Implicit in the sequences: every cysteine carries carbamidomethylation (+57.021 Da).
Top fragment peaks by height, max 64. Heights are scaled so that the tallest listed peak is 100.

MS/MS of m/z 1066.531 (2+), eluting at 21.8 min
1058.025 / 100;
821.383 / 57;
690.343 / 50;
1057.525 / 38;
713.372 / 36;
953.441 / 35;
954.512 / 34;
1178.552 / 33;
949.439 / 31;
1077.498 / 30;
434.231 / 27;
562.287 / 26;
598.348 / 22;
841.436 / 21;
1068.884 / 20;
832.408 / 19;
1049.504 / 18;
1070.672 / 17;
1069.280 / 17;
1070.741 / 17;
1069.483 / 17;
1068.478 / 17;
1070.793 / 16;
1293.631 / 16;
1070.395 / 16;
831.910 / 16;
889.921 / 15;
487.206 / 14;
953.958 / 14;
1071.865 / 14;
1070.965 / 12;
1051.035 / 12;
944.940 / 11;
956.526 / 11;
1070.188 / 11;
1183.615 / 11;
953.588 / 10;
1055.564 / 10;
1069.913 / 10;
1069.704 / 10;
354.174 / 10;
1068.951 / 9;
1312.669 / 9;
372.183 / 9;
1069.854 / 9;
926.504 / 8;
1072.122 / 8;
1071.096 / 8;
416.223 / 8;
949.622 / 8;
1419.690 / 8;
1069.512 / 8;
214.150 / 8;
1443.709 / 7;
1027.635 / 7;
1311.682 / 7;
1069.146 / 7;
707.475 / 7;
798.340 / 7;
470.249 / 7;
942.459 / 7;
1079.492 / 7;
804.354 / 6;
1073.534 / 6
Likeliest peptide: LLQDKDQLTQQMQQGTTR, probability 0.99
Modified residues: none
Elemental formula: C87H150N28O32S
Intensity explained: 61%
Bonds covered: 12 of 17
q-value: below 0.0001
Observed mass: 2131.047 Da
Residues the ladder does not order: Q3-D4, G15-R18
Fragment matches:
1058.025 / 100 precursor-NH3++;
821.383 / 57 y7;
690.343 / 50 y6;
1057.525 / 38 precursor-H2O++;
713.372 / 36 b6;
953.441 / 35 y16++;
954.512 / 34 b8;
1178.552 / 33 y10;
949.439 / 31 y8;
1077.498 / 30 y9;
434.231 / 27 y4;
562.287 / 26 y5;
598.348 / 22 b5;
841.436 / 21 b7;
1068.884 / 20 ?;
832.408 / 19 y14++ M+1;
1049.504 / 18 ?;
1070.672 / 17 ?;
1069.280 / 17 ?;
1070.741 / 17 ?;
1069.483 / 17 ?;
1068.478 / 17 ?;
1070.793 / 16 ?;
1293.631 / 16 ?;
1070.395 / 16 ?;
831.910 / 16 y14++;
889.921 / 15 ?;
487.206 / 14 QDKD internal;
953.958 / 14 ?;
1071.865 / 14 ?;
1070.965 / 12 ?;
1051.035 / 12 ?;
944.940 / 11 y16-NH3++;
956.526 / 11 ?;
1070.188 / 11 ?;
1183.615 / 11 b10;
953.588 / 10 ?;
1055.564 / 10 b9;
1069.913 / 10 ?;
1069.704 / 10 ?;
354.174 / 10 ?;
1068.951 / 9 ?;
1312.669 / 9 ?;
372.183 / 9 QDK internal;
1069.854 / 9 ?;
926.504 / 8 ?;
1072.122 / 8 ?;
1071.096 / 8 ?;
416.223 / 8 y4-H2O;
949.622 / 8 ?;
1419.690 / 8 y12;
1069.512 / 8 ?;
214.150 / 8 ?;
1443.709 / 7 ?;
1027.635 / 7 ?;
1311.682 / 7 b11;
1069.146 / 7 ?;
707.475 / 7 ?;
798.340 / 7 ?;
470.249 / 7 b4;
942.459 / 7 ?;
1079.492 / 7 ?;
804.354 / 6 y7-NH3;
1073.534 / 6 ?

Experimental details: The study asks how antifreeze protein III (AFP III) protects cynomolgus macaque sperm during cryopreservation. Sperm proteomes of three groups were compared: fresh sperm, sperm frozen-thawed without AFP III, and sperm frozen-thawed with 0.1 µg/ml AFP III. Experimental condition: organism: Macaca fascicularis; material: sperm. Proteolytic enzyme: trypsin. Recorded on timsTOF Pro.